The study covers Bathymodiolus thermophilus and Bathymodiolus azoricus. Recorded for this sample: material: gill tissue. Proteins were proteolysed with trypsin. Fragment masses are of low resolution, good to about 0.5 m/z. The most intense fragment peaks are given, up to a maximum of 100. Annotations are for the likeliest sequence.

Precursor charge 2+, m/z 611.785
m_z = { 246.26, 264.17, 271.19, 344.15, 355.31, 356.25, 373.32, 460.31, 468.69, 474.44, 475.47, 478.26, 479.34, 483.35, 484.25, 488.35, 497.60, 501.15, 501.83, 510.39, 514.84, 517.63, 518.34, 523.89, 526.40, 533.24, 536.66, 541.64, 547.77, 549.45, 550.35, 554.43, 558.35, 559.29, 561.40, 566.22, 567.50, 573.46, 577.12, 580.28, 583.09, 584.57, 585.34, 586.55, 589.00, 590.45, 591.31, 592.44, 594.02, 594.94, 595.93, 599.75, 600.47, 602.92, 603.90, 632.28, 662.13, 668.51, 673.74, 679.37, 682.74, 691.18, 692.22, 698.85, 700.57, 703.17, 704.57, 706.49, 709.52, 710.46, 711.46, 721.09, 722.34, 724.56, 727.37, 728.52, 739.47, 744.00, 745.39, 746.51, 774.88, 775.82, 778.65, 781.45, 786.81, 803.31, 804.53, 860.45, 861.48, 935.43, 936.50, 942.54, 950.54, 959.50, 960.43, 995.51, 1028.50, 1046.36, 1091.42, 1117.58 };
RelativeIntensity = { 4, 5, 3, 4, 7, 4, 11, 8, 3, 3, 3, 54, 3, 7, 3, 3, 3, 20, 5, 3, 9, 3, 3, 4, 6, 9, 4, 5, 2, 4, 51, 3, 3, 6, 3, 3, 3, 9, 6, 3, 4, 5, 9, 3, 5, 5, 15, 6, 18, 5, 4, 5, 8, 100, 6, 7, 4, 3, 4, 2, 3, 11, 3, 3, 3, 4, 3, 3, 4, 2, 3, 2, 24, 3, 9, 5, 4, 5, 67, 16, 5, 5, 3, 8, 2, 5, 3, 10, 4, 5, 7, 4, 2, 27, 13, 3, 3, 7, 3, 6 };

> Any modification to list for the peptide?
None to report.

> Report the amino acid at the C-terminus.
S, serine.

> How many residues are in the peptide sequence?
A total of 12 residues.

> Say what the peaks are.
264.17 [y3 +SAS] | 478.26 [y5 +DV] | 591.31 [y6 +I] | 722.34 [y7 +M] | 373.32 [b4] | 501.15 [b5 +Q] | 632.28 [b6 +M] | 745.39 [b7 +I] | 860.45 [b8 +D] | 959.50 [b9 +V] | 1117.58 [b11 +SA] | 460.31 [y5-H2O] | 727.37 [b7-H2O] | 942.54 [b9-NH3] | 1028.50 [b10-H2O] | 602.92 [prec-H2O^2+] | 479.34 [y5 isotope] | 592.44 [y6 isotope] | 728.52 [b7-H2O isotope] | 746.51 [b7 isotope] | 861.48 [b8 isotope] | 960.43 [b9 isotope]

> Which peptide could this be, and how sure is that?
* VSEGQMIDVSAS (confidence 99%)

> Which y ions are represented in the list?
y3, y5, y6 and y7.

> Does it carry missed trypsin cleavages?
There are none.